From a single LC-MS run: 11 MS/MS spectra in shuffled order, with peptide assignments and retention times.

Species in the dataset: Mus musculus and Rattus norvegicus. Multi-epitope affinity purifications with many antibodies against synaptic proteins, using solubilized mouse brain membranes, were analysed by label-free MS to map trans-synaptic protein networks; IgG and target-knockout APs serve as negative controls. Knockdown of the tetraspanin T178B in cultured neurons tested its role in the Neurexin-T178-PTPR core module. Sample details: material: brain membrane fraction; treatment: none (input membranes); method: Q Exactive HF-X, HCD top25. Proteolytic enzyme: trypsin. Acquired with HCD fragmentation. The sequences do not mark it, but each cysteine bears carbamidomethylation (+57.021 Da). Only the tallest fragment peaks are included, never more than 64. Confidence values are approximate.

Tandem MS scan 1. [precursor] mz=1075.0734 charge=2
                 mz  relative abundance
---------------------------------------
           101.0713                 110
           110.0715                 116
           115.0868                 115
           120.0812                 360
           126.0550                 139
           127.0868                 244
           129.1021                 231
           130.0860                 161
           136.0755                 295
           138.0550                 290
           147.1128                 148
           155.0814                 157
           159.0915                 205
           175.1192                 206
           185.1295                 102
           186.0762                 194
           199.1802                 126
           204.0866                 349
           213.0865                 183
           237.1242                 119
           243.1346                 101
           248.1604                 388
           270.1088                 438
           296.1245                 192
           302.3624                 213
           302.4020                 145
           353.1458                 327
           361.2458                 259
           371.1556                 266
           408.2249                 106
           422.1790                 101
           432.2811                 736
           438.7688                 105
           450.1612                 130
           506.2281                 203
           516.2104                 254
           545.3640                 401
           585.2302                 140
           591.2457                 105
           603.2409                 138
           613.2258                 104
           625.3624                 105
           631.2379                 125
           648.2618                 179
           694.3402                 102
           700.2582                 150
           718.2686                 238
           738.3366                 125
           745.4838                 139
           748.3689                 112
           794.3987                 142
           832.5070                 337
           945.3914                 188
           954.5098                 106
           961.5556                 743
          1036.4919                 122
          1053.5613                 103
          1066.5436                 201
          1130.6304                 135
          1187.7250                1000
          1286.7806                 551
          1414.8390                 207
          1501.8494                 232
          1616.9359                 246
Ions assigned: y11 1187.73 | y9 961.56 | y4 432.28 | y12 1286.78 | b3 270.11 | y5 545.36 | y2 248.16 | y8 832.51 | b4-H2O 353.15 | imm. Y 136.08 | b4 371.16 | y3 361.25 | b5-H2O 516.21 | a2 127.09 | b7-NH3 718.27 | y1-H2O 129.10 | y13 1414.84 | b9-NH3 945.39 | int. PD 213.09 | b6 648.26 | y1-NH3 130.09 | b2 155.08 | y1 147.11 | y7 745.48 | b6-NH3 631.24 | imm. Q 101.07 | int. PDTYN 591.25 | int. IA 185.13 | int. IE 243.13
Rank 1: GPDTYNSQVLIESTVIALTK
Estimated probability: 0.99
Recorded at 136.5 min

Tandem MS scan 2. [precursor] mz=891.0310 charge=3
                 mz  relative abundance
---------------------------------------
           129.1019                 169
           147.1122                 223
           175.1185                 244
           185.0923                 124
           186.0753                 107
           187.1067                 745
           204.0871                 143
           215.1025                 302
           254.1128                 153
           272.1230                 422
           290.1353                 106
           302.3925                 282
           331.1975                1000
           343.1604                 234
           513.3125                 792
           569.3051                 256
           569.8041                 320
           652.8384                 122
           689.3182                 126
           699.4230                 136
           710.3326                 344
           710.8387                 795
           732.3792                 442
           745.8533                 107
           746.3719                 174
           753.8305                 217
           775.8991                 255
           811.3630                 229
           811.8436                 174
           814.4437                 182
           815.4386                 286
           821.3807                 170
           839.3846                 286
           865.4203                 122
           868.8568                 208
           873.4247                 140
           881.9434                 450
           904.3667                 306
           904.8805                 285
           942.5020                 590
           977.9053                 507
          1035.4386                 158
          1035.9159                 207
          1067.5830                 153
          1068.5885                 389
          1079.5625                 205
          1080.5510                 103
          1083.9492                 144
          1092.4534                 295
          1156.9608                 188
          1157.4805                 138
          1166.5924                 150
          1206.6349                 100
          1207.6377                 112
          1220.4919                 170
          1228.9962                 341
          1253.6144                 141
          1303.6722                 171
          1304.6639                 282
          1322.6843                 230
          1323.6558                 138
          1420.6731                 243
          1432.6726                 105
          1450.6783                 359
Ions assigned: a2 187.11 | y16++ 977.91 | b3 272.12 | y21++ 1229.00 | y15++ 904.37 | b2 215.10 | y18++ 1092.45 | y15++ iso1 904.88 | y1 175.12 | y13++ 811.36 | y12++ 753.83 | y14++ 868.86 | y19++ 1156.96 | y21-NH3++ 1220.49 | y17++ 1035.44 | b3-H2O 254.11 | y18-NH3++ 1083.95 | y19++ iso1 1157.48 | y11++ 689.32
Rank 1: DVGSENDFADDEHSTFEDNESRR
Estimated probability: 0.99
Recorded at 64.4 min

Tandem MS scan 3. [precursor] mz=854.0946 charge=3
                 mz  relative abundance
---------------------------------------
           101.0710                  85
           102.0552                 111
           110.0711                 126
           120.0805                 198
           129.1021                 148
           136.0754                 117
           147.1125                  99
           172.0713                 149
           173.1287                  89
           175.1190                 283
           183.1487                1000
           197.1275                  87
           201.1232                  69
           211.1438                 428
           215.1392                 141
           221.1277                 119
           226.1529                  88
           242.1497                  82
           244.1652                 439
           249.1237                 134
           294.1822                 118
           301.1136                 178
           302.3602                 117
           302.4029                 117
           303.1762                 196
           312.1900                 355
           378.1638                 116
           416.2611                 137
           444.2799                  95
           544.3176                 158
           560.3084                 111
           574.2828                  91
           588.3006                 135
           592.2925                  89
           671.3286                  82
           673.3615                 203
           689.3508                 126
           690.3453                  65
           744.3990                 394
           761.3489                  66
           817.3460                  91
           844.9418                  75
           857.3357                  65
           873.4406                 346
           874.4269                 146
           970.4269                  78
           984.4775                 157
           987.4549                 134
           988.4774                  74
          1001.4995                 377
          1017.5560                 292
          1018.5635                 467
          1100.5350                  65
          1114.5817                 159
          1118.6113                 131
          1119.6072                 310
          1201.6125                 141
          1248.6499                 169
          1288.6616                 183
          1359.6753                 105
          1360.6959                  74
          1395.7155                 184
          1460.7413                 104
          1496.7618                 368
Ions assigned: y6 744.40 | y8 1001.50 | y7 873.44 | y1 175.12 | y5 673.36 | y2 303.18 | b3 301.11 | y9 1114.58 | y4 544.32 | y8-NH3 984.48 | b2 172.07 | y3 416.26 | b10 987.45 | imm. E 102.06 | y13 1460.74 | b8 817.35 | imm. Q 101.07 | int. AGL 242.15 | b10-NH3 970.43 | b11 1100.54 | b9-NH3 857.34
Rank 1: NGESMLNAGLITASSLQEAEQLQR
Estimated probability: 0.99
Recorded at 126.7 min

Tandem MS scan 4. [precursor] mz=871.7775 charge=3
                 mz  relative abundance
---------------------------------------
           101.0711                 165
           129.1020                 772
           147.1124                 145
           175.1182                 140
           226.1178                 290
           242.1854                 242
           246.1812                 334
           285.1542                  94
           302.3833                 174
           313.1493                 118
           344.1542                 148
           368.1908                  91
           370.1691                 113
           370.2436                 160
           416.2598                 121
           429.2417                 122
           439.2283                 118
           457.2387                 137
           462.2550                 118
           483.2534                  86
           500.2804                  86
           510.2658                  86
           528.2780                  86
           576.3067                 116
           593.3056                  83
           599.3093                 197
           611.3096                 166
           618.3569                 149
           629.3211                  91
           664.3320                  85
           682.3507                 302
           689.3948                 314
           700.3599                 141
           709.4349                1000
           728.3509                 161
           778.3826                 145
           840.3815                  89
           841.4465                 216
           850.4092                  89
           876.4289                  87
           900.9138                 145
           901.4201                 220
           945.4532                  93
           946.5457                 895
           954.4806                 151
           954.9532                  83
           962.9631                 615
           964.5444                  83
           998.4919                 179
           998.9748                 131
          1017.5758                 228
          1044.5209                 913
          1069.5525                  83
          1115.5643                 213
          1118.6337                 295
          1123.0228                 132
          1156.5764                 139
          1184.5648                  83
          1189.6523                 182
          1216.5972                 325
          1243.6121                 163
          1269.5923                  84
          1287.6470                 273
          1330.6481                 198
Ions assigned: y1-H2O 129.10 | y18++ 962.96 | y2 246.18 | b6 689.39 | b2 242.19 | y7 841.45 | y12 1330.65 | y5 599.31 | y19++ 998.49 | imm. Q 101.07 | y11 1243.61 | y6 728.35 | b3 370.24 | b5 618.36 | y1 147.11 | y14++ 778.38 | y10 1156.58 | y4 462.26 | int. PQS 313.15 | int. PQSG 370.17 | y16++ 850.41 | y9 1069.55 | b22++ 1184.56
Rank 1: LKQTFAPQSGPQSSSDILEHTDVK
Estimated probability: 0.99
Recorded at 72.6 min

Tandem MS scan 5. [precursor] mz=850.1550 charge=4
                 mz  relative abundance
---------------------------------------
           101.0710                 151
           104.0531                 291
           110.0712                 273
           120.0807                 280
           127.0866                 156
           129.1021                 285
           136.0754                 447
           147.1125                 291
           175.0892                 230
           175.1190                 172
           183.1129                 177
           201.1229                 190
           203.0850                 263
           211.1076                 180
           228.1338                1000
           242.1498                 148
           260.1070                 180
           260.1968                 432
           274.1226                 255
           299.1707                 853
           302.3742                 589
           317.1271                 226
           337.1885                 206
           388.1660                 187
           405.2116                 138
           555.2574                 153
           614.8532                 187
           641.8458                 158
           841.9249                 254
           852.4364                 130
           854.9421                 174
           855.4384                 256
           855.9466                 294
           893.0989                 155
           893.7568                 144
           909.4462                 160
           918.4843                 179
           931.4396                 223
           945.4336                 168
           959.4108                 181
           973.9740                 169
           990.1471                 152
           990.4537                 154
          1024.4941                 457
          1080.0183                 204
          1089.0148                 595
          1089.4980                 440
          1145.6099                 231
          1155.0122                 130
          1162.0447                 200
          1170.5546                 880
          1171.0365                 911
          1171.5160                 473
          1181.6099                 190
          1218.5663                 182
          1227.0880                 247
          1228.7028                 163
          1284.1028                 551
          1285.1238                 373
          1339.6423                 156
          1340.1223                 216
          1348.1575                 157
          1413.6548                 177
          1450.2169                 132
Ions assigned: b2 228.13 | y19++ 1170.55 | b3 299.17 | y18++ 1089.01 | y21++ 1284.10 | y17++ 1024.49 | imm. Y 136.08 | y18++ iso1 1089.50 | y2 260.20 | y1 147.11 | imm. M 104.05 | y1-H2O 129.10 | int. AM 203.09 | int. AMA 274.12 | y20++ 1227.09 | int. AM-CO 175.09 | int. NAM 317.13 | y18-H2O++ 1080.02 | y19-NH3++ 1162.04 | int. NAMA 388.17 | y10++ 614.85 | b2-NH3 211.11 | int. MQ 260.11 | y23++ 1413.65 | y16++ 973.97 | b9 945.43 | y10 1228.70 | y15++ 909.45 | y22++ 1348.16 | b6-NH3 555.26 | y25+++ 990.15 | imm. Q 101.07
Rank 1: INAMAAMQNLYETEDEETDKRNQVVEDLK
Estimated probability: 0.99
Recorded at 115.5 min

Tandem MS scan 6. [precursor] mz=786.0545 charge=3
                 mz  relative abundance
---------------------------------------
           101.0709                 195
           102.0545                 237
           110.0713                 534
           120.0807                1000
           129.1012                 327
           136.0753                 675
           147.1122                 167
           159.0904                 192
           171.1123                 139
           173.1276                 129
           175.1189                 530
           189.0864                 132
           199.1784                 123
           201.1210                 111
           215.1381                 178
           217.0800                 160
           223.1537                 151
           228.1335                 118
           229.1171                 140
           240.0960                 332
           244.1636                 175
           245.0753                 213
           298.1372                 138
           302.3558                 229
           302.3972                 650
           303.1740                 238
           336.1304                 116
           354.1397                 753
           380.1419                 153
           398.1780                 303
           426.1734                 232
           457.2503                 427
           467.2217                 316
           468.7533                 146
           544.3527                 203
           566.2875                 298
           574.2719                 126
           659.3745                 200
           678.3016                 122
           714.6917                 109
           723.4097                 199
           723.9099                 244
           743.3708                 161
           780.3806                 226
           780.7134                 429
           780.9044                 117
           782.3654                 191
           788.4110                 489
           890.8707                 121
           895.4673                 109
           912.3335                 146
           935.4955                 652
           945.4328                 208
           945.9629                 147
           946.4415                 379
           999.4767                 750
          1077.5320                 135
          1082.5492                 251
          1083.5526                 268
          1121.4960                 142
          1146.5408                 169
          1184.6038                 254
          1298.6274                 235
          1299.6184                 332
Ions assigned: imm. F 120.08 | b3 354.14 | imm. Y 136.08 | y7 935.50 | imm. H 110.07 | y1 175.12 | y6 788.41 | precursor-NH3+++ iso1 780.71 | y10 iso1 1299.62 | b4 467.22 | b5 566.29 | y8 iso1 1083.55 | y8 1082.55 | y2 303.17 | imm. E 102.05 | y10 1298.63 | precursor-NH3+++ 780.38 | int. ED 245.08 | b8 945.43 | y4 544.35 | y5 659.37 | imm. Q 101.07 | b7 782.37 | b2 217.08 | int. SEY 380.14 | int. ID 229.12 | a2 189.09 | b3-H2O 336.13 | int. ID-CO 201.12
Rank 1: SEHIVSEYIDTFFEDLKQR
Estimated probability: 0.99
Recorded at 134.0 min

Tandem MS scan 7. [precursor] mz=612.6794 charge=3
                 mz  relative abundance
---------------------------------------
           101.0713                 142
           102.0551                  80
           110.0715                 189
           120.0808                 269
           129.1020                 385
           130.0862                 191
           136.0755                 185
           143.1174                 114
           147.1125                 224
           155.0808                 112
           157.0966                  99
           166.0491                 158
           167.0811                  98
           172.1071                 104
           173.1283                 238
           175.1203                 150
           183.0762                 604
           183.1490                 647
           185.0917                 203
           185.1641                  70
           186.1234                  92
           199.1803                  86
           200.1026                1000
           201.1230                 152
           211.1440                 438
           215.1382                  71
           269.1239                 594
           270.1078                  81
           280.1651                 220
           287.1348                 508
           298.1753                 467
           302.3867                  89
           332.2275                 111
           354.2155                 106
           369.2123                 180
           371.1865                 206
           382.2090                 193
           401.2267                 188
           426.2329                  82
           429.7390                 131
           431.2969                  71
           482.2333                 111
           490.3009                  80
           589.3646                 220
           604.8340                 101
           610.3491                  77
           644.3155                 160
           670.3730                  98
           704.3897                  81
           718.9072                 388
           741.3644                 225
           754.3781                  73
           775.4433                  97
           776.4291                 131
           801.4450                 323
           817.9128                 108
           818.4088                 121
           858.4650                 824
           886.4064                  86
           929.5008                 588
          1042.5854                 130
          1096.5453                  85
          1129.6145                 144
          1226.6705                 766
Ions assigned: b2 200.10 | y9 858.47 | y13 1226.67 | int. LP-CO 183.15 | b2-NH3 183.08 | b3-H2O 269.12 | y10 929.50 | b3 287.13 | int. SLP 298.18 | int. LP 211.14 | y15++ 718.91 | y1-H2O 129.10 | y8 801.45 | int. SL-CO 173.13 | y1 147.11 | int. SLP-H2O 280.17 | y6 589.36 | int. PS 185.09 | b4-H2O 382.21 | y1-NH3 130.09 | y8++ 401.23 | int. PSLA 369.21 | int. SL 201.12 | y12 1129.61 | imm. Q 101.07 | b8-H2O 776.43 | y9++ 429.74 | y11 1042.59 | int. GP 155.08 | y3 332.23 | a2 172.11 | y13-H2O++ 604.83 | int. VG 157.10 | y14++ 670.37 | int. PS-H2O 167.08 | y16++ 775.44 | int. GK 186.12 | int. QSLP 426.23 | y7 704.39 | b3-NH3 270.11 | b6 610.35 | y4 431.30
Rank 1: AQSLPLPSLAGPDASVGKK
Estimated probability: 0.99
Recorded at 86.4 min

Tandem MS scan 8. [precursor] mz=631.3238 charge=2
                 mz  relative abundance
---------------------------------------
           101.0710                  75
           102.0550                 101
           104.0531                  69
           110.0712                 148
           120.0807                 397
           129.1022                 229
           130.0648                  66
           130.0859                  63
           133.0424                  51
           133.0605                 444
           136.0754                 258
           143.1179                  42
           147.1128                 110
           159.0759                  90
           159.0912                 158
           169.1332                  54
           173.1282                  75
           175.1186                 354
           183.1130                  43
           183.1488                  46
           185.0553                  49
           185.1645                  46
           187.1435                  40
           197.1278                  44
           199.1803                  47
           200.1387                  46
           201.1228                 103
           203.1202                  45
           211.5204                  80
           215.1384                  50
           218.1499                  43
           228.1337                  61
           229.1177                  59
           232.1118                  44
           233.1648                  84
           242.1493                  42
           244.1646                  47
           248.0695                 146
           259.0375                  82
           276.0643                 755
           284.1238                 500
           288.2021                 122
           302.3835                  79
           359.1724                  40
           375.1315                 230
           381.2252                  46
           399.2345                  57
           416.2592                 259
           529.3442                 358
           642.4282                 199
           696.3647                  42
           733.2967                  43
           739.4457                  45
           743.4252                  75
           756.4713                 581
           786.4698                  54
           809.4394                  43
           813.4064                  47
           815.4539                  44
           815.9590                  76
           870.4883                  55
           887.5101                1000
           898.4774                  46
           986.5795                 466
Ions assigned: y7 887.51 | b2 276.06 | y6 756.47 | y8 986.58 | y4 529.34 | y1 175.12 | y3 416.26 | b3 375.13 | y5 642.43 | a2 248.07 | y2 288.20 | imm. Q 101.07 | imm. M 104.05 | int. NL 228.13 | y3-NH3 399.23 | y7-NH3 870.49 | imm. C(cam) 133.04 | int. NL-CO 200.14 | y6-NH3 739.45 | b6 733.30 | int. IQ 242.15 | int. MNL 359.17
Rank 1: DCVMNLIQLR
Estimated probability: 0.99
Recorded at 112.4 min

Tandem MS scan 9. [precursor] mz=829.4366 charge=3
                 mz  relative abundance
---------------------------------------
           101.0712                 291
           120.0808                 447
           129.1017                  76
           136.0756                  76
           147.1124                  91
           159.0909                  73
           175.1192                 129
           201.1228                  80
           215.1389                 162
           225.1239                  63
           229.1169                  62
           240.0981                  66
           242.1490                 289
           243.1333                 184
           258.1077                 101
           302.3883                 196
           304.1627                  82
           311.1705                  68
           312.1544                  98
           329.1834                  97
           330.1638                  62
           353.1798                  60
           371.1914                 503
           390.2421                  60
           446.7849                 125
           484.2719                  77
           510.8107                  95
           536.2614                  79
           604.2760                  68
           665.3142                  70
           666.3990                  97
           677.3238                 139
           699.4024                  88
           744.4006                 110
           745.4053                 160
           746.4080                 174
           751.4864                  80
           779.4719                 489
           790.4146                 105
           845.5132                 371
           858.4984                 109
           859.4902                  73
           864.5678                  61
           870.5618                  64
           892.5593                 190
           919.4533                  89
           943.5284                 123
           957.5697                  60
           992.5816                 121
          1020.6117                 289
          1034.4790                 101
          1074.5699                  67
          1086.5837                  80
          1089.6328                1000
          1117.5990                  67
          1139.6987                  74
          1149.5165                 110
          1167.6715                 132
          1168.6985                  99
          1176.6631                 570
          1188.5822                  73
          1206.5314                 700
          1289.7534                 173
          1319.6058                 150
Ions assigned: y10 1206.53 | b7 779.47 | imm. F 120.08 | imm. Q 101.07 | b9 1020.61 | b8 892.56 | y11 1319.61 | y5 677.32 | b10 1167.67 | y1 175.12 | b8++ 446.78 | y9 1149.52 | y6 790.41 | y8 1034.48 | b6 666.40 | b9++ 510.81 | y7 919.45 | y2 304.16 | a7 751.49 | a10 1139.70 | y5-H2O++ 330.16 | a8 864.57 | b7++ 390.24
Rank 1: RPIDLALLQFLGDDEIEMLER
Estimated probability: 0.99
Recorded at 142.6 min

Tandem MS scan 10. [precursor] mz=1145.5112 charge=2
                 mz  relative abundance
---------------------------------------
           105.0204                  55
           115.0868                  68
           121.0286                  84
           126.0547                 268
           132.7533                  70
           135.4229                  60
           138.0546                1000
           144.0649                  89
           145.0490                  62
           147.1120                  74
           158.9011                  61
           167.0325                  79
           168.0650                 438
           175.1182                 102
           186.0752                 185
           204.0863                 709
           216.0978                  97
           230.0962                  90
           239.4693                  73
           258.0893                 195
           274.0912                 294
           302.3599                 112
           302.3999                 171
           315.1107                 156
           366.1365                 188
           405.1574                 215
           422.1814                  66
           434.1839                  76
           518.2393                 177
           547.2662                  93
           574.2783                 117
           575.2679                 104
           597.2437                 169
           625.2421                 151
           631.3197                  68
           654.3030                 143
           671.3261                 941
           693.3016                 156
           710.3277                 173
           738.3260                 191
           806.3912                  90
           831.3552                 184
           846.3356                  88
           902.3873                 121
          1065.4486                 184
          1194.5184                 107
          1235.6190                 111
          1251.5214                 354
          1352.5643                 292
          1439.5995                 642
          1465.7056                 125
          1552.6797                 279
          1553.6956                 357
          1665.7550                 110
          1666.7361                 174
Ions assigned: y7 671.33 | y14 1439.60 | y15 iso1 1553.70 | y12 1251.52 | y13 1352.56 | y15 1552.68 | int. PCF 405.16 | b6 738.33 | y10 1065.45 | y8 831.36 | int. PCFL 518.24 | y16 iso1 1666.74 | a6 710.33 | a5 597.24 | int. GPC 315.11 | b5 625.24 | y7-NH3 654.30 | y9 902.39 | y6 574.28 | y16 1665.76 | y1 175.12 | int. PCFLL 631.32
Rank 1: YGPCFLLSTGEYACPPGGGMR
Estimated probability: 0.99
Recorded at 112.4 min

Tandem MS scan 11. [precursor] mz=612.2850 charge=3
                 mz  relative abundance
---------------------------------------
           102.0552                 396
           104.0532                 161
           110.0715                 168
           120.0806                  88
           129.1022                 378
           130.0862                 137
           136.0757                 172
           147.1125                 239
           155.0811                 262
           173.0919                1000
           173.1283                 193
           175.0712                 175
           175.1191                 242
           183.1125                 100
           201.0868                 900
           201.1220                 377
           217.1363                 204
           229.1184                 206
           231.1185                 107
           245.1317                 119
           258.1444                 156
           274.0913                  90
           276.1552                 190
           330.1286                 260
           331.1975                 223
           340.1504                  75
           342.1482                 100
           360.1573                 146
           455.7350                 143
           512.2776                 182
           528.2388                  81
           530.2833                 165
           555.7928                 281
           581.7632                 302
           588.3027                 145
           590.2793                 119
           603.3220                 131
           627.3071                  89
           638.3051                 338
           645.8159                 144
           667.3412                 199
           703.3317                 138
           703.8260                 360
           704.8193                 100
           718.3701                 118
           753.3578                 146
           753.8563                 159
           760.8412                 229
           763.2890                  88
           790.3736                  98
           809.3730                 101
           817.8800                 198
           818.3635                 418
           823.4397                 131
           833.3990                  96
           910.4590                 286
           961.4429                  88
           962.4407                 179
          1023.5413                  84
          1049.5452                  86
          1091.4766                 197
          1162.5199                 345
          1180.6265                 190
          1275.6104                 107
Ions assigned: a2 173.09 | b2 201.09 | imm. E 102.06 | y1-H2O 129.10 | int. EV-CO 201.12 | y12++ 703.83 | y10 1162.52 | y11++ 638.31 | y10++ 581.76 | b3 330.13 | y1 147.11 | int. EV 229.12 | int. ML-CO 217.14 | y14++ 817.88 | y9 1091.48 | y2 276.16 | y8 962.44 | imm. M 104.05 | y13++ iso1 753.86 | y2-H2O 258.14 | int. EVM 360.16 | y13++ 753.36 | y1-NH3 130.09 | int. ML 245.13 | y5 590.28 | y6 718.37 | y11 1275.61 | int. VM 231.12 | y14-NH3++ 809.37 | int. EVM-H2O 342.15 | y7 833.40
Rank 1: AEEVMLAEEDKNAEEK
Estimated probability: 0.99
Likely co-fragmented peptide: DTEKECIGNYVDHEK [z=3] - y4 528.24 | y5 627.31 | b6 763.29 | y6 790.37 | y8 961.44
Recorded at 50.9 min